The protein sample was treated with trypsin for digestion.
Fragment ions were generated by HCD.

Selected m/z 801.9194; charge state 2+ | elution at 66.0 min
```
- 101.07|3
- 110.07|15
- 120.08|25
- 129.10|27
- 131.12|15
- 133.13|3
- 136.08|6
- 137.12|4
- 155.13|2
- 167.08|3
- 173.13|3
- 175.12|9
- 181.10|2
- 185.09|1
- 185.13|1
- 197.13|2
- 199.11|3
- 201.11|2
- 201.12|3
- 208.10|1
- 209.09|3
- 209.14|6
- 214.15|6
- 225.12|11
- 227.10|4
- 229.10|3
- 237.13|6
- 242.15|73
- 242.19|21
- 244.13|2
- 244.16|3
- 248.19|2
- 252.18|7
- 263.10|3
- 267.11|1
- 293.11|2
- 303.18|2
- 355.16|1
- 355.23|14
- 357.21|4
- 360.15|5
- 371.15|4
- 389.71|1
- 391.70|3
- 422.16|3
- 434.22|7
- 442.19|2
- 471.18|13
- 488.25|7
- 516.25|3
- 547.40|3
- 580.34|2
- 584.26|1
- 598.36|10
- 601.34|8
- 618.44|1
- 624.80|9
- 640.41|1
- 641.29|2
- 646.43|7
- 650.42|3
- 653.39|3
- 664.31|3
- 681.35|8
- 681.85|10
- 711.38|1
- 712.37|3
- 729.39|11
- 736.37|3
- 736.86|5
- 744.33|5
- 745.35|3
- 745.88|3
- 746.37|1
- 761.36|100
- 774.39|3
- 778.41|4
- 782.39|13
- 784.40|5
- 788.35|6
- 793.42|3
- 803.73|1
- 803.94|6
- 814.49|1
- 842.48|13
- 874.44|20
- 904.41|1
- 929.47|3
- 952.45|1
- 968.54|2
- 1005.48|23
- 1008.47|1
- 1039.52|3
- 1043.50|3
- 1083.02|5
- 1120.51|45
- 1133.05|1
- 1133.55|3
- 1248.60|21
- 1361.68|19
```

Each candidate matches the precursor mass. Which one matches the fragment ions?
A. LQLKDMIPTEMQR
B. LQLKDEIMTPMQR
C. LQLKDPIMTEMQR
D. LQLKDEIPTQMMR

A, i.e. LQLKDMIPTEMQR. A count of matched b and y ions gives 17 for A, 12 for B, 13 for C and 10 for D.

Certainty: 0.99
Peaks accounted for: 761.36 -> y6 | 242.15 -> b2 | 1120.51 -> y9 | 1005.48 -> y8 | 242.19 -> int. LK | 1248.60 -> y10 | 874.44 -> y7 | 1361.68 -> y11 | 355.23 -> b3 | 842.48 -> b7 | 225.12 -> b2-NH3 | 729.39 -> b6 | 681.85 -> y11²⁺ 13C | 598.36 -> b5 | 624.80 -> y10²⁺ | 175.12 -> y1 | 681.35 -> y11²⁺ | 434.22 -> y3 | 488.25 -> int. LKDM | 214.15 -> a2 | 744.33 -> y6-NH3 | 736.86 -> y12-NH3²⁺ | 360.15 -> int. DMI | 357.21 -> int. LKD | 101.07 -> immonium Q | 664.31 -> y5 | 199.11 -> int. PT | 736.37 -> y12-H2O²⁺ | 712.37 -> b6-NH3 | 580.34 -> b5-H2O | 303.18 -> y2 | 244.13 -> int. KD | 181.10 -> int. PT-H2O | 814.49 -> a7 | 711.38 -> b6-H2O